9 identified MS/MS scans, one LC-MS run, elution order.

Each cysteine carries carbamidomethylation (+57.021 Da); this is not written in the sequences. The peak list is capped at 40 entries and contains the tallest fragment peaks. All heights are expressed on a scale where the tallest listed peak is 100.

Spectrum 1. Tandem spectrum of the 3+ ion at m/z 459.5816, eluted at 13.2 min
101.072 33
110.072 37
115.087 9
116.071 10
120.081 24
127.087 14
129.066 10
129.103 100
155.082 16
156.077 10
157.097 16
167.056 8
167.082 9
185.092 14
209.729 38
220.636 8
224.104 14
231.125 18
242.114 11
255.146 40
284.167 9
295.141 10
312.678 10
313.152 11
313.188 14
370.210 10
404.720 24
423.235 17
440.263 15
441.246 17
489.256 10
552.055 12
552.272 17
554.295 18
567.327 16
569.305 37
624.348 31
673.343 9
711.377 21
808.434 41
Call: KAGPSQPSGPSKHV, 90%
Calculated monoisotopic mass: 1375.7208 Da | Mass error: +1.6 ppm | Observed mass: 1375.723 Da
Peak identities: Imm-Q (101.072), Imm-H (110.072), internal GP-28 (127.087), internal AG (129.066), internal GP (155.082), internal PS-28 (157.097), internal PS-18 (167.082), internal PS (185.092), internal GPS-18 (224.104), internal GPS (242.114), y2 (255.146), y5(2+) (284.167), internal PSQ-18 (295.141), y6(2+) (312.678), internal PSQ (313.152), internal PSK (313.188), internal GPSK (370.210), y8(2+) (404.720), b5-18 (423.235), b5 (441.246), internal PSGPSK (554.295), y5 (567.327), b6 (569.305), y6 (624.348), y7 (711.377), y8 (808.434)

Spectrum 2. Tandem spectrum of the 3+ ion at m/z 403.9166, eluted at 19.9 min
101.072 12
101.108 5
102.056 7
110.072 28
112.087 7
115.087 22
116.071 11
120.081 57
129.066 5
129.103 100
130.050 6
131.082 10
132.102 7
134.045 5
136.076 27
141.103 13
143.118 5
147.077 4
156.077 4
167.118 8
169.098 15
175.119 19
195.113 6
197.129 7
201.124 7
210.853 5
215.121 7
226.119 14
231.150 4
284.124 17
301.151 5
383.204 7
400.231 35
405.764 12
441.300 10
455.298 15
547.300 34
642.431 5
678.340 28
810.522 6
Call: KKKGSLPAVPQG, 90%
Calculated monoisotopic mass: 1208.7241 Da | Mass error: +3.2 ppm | Observed mass: 1208.728 Da
Peak identities: Imm-Q (101.072), a1 (101.108), b2(2+) (129.103), y3-17 (284.124), y3 (301.151), b8(2+) (405.764), b9(2+) (455.298), b6 (642.431), b8 (810.522)

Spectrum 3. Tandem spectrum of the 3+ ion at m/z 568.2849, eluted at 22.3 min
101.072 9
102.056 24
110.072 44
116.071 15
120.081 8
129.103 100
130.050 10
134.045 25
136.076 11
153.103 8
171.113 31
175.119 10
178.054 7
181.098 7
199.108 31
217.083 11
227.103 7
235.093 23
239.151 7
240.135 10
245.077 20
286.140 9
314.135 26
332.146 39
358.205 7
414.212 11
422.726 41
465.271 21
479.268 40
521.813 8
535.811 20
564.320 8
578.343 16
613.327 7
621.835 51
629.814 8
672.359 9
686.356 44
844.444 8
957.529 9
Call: KQAIHHEIIGDEPTD, 99%
Calculated monoisotopic mass: 1701.8322 Da | Mass error: +0.4 ppm | Observed mass: 1701.833 Da
Peak identities: Imm-Q (101.072), Imm-E (102.056), Imm-H (110.072), y1 (134.045), internal IG (171.113), internal PT-18 (181.098), internal PT (199.108), y2-18 (217.083), internal EP (227.103), y2 (235.093), b2-18 (239.151), b2-17 (240.135), internal DE (245.077), internal IGD (286.140), y3-18 (314.135), y3 (332.146), b6(2+) (358.205), b7-17(2+) (414.212), b7(2+) (422.726), b8(2+) (479.268), b9(2+) (535.811), b10(2+) (564.320), b5 (578.343), b11-17(2+) (613.327), b11(2+) (621.835), b12(2+) (686.356), b7 (844.444), b8 (957.529)

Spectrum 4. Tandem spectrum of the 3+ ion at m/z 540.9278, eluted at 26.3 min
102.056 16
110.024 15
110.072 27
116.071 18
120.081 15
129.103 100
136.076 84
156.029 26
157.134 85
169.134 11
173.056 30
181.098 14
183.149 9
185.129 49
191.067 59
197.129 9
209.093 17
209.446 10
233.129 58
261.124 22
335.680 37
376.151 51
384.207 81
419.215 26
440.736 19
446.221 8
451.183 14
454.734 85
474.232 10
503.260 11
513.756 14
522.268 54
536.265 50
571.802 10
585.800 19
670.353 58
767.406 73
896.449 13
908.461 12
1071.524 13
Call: KVAEGHTNAYVPYDG, 90%
Calculated monoisotopic mass: 1619.7580 Da | Mass error: +2.2 ppm | Observed mass: 1619.762 Da
Peak identities: Imm-E (102.056), Imm-H (110.072), Imm-Y (136.076), y2-18 (173.056), y2 (191.067), internal PYD (376.151), b8(2+) (419.215), b9-17(2+) (446.221), y4 (451.183), b9(2+) (454.734), b10(2+) (536.265), b11(2+) (585.800), b9 (908.461), b10 (1071.524)

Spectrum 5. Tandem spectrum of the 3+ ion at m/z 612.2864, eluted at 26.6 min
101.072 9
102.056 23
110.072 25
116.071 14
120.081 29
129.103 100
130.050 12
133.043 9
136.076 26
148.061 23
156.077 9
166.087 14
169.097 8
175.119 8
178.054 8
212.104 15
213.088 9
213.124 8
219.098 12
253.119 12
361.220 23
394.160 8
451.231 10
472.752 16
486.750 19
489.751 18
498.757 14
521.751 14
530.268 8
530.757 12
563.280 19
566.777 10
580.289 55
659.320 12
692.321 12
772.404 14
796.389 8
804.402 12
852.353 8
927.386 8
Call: KICQELPNCESDSRV, 90%
Calculated monoisotopic mass: 1833.8349 Da | Mass error: +1.3 ppm | Observed mass: 1833.837 Da
Peak identities: Imm-Q (101.072), Imm-E (102.056), Imm-C(cam) (133.043), y3 (361.220), y5 (563.280), b5 (659.320), y6 (692.321), b6 (772.404), y7 (852.353)

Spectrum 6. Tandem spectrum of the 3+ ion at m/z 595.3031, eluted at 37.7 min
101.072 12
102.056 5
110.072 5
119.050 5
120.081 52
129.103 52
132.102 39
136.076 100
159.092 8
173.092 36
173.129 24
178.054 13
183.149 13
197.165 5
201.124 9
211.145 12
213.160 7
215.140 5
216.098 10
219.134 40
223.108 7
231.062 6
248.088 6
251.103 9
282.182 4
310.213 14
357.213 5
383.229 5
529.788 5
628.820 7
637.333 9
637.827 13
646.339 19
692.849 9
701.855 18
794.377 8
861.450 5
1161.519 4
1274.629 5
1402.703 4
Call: KLDVVRSEMESQYSI, 90%
Calculated monoisotopic mass: 1782.8822 Da | Mass error: +3.0 ppm | Observed mass: 1782.887 Da
Peak identities: Imm-Q (101.072), Imm-E (102.056), y1 (132.102), Imm-Y (136.076), y2-18 (201.124), internal SQ (216.098), y2 (219.134), internal YS-28 (223.108), internal YS (251.103), b3 (357.213), b9(2+) (529.788), b11-18(2+) (628.820), b11(2+) (637.827), b12-18(2+) (692.849), b12(2+) (701.855), b12 (1402.703)

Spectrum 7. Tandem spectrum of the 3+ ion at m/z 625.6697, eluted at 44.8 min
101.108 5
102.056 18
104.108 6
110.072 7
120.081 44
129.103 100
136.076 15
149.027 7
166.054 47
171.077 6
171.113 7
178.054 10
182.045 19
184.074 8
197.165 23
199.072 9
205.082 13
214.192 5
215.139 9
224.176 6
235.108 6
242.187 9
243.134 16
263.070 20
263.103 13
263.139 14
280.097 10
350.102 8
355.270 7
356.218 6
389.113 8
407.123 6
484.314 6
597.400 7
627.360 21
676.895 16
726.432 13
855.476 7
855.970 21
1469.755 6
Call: KILELEEELRVVGSNM[+15.9949], 99%
Calculated monoisotopic mass: 1873.9819 Da | Mass error: +2.9 ppm | Observed mass: 1873.987 Da
Peak identities: a1 (101.108), Imm-E (102.056), y1 (166.054), a2 (214.192), b2-18 (224.176), b2 (242.187), y2-17 (263.070), y2 (280.097), y3-17 (350.102), b3 (355.270), internal ILE (356.218), y4-17 (407.123), b4 (484.314), b5 (597.400), b10(2+) (627.360), b11(2+) (676.895), b7 (855.476)

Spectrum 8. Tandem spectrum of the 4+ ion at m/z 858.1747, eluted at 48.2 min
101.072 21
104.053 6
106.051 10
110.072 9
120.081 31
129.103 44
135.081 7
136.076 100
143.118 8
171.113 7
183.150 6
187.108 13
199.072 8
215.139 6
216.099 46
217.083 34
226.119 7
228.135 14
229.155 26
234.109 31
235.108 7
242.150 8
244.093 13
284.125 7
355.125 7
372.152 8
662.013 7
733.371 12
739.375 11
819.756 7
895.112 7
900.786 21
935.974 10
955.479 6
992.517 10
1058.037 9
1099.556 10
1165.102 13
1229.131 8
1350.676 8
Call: KSLDEETRSRNNLQAQLMTLQQDYYAVQS, 90%
Calculated monoisotopic mass: 3428.6630 Da | Mass error: +1.9 ppm | Observed mass: 3428.670 Da
Peak identities: Imm-Q (101.072), Imm-M (104.053), y1 (106.051), Imm-Y (136.076), internal AV-28 (143.118), internal AV (171.113), internal TL (215.139), y2-18 (216.099), y2-17 (217.083), internal NL (228.135), y2 (234.109), internal YA (235.108), internal LQ (242.150), internal QD (244.093), internal QQD (372.152), b17(3+) (662.013), b19(3+) (739.375), b21(3+) (819.756), b23(3+) (900.786), b16(2+) (935.974), b17(2+) (992.517), b18(2+) (1058.037), b19-18(2+) (1099.556), b20(2+) (1165.102), b21(2+) (1229.131), b23(2+) (1350.676)

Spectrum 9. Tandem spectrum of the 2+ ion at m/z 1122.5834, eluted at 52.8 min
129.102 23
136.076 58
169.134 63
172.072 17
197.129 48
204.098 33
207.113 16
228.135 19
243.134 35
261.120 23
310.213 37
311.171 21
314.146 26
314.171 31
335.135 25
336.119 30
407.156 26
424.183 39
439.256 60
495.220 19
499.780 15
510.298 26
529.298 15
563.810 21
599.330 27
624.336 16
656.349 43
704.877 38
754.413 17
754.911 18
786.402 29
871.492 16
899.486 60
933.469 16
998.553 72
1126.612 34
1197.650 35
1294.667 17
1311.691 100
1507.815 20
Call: KGTLEEQIVQANPVLEAYGNA, 99%
Calculated monoisotopic mass: 2243.1434 Da | Mass error: +4.0 ppm | Observed mass: 2243.152 Da
Peak identities: Imm-Y (136.076), internal PV-28 (169.134), internal GN (172.072), internal PV (197.129), y2 (204.098), internal VQ (228.135), internal LE (243.134), y3 (261.120), internal PVL (310.213), internal NPV (311.171), internal QAN (314.146), internal LEA (314.171), internal YGN (335.135), y4-17 (407.156), y4 (424.183), internal PVLE (439.256), y5 (495.220), b5 (529.298), b10(2+) (563.810), b11(2+) (599.330), b12(2+) (656.349), b13(2+) (704.877), b14(2+) (754.413), b14(2+) M+1 (754.911), b7 (786.402), a8 (871.492), b8 (899.486), y9 (933.469), b9 (998.553), b10 (1126.612), b11 (1197.650), b12-17 (1294.667), b12 (1311.691), b14 (1507.815)

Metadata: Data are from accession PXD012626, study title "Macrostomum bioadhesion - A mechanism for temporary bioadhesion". organism=Macrostomum lignano. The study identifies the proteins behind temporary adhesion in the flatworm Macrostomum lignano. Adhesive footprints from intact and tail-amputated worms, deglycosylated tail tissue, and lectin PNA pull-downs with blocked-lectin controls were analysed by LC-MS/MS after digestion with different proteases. Experimental condition: strain: DV1; material: tail tissue; extract: deglycosylated. The peptides result from digestion with Lys-N. Precursors were fragmented using HCD; instrument: Q Exactive.